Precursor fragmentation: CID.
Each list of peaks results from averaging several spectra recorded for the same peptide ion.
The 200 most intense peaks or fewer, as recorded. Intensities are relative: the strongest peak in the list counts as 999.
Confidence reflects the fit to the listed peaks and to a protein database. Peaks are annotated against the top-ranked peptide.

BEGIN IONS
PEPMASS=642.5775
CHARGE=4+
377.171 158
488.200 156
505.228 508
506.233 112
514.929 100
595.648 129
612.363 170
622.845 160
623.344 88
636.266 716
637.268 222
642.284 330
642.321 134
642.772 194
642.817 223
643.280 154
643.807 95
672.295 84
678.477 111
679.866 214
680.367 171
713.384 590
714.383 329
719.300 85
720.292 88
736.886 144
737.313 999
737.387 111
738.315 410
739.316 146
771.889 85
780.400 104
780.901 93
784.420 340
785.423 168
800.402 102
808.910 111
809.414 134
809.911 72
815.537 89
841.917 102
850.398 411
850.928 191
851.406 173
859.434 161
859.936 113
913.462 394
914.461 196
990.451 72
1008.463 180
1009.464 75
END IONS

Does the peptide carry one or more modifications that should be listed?
None.

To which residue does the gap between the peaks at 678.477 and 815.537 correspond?
The interval measures 137.060 and matches histidine (H), residue mass 137.059.

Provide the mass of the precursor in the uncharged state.
The calculation (m/z − 1.00728) × 4 returns 2566.281 Da.

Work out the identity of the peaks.
y3: 377.171
y4: 505.228
y5: 636.266
y6: 737.313
y7: 850.398
y9: 1008.463
b6: 678.477
b7: 815.537
b11++: 622.845
b12++: 679.866
b13++: 736.886
b14++: 780.400
b15++: 808.910
b16++: 859.434
y4-NH3: 488.200
y6-H2O: 719.300
y6-NH3: 720.292
y9-H2O: 990.451
b14-NH3++: 771.889
b15-NH3++: 800.402
b16-NH3++: 850.928
y4 M+1: 506.233
b11++ M+1: 623.344
y5 M+1: 637.268
b12++ M+1: 680.367
b13++ M+1: 737.387
y6 M+1: 738.315
y6 M+2: 739.316
b14++ M+1: 780.901
b15++ M+1: 809.414
b15++ M+2: 809.911
y7 M+1: 851.406
b16++ M+1: 859.936
y9 M+1: 1009.464

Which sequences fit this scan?
KPILLIHGEQDNNSGTLTMQSDR, 99%

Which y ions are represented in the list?
y3, y4, y5, y6, y7 and y9.